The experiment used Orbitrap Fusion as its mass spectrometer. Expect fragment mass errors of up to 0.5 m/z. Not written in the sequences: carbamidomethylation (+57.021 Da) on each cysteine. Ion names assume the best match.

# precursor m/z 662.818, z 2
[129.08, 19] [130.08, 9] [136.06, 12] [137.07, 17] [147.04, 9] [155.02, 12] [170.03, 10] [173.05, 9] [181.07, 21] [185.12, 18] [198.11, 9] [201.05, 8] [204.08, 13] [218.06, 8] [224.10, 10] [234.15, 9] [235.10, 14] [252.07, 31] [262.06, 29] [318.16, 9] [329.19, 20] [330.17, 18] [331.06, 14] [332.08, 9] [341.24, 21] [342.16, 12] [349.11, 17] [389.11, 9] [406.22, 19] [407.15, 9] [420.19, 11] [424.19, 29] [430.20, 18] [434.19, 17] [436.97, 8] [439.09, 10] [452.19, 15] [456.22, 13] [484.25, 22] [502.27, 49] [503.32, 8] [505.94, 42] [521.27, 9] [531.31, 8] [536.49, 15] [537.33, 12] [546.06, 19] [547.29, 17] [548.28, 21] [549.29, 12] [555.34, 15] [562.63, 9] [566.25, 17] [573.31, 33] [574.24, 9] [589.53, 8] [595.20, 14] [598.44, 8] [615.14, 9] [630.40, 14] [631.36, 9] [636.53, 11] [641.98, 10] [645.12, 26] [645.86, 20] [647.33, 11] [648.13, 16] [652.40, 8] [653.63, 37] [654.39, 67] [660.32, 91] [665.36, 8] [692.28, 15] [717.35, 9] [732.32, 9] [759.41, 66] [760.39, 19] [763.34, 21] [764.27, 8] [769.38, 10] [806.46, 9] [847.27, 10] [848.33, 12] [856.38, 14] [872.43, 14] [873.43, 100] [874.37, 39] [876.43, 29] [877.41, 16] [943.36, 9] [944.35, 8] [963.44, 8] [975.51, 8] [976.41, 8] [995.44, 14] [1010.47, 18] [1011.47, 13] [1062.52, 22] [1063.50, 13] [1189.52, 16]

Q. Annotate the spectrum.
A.
m/z 185.12: y1
m/z 502.27: y4
m/z 573.31: y5
m/z 660.32: y6
m/z 759.41: y7
m/z 873.43: y8
m/z 1010.47: y9
m/z 505.94: y9^2+
m/z 598.44: y11^2+
m/z 201.05: b2
m/z 452.19: b4
m/z 566.25: b5
m/z 665.36: b6
m/z 224.10: y2-H2O
m/z 484.25: y4-H2O
m/z 555.34: y5-H2O
m/z 856.38: y8-NH3
m/z 589.53: y11-H2O^2+
m/z 434.19: b4-H2O
m/z 548.28: b5-H2O
m/z 647.33: b6-H2O
m/z 173.05: a2
m/z 424.19: a4
m/z 653.63: precursor-H2O^2+
m/z 136.06: immonium Y
m/z 503.32: y4 isotope
m/z 574.24: y5 isotope
m/z 760.39: y7 isotope
m/z 874.37: y8 isotope
m/z 1011.47: y9 isotope

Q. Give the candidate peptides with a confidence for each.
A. EANHNVSAPYGR(+10), 99%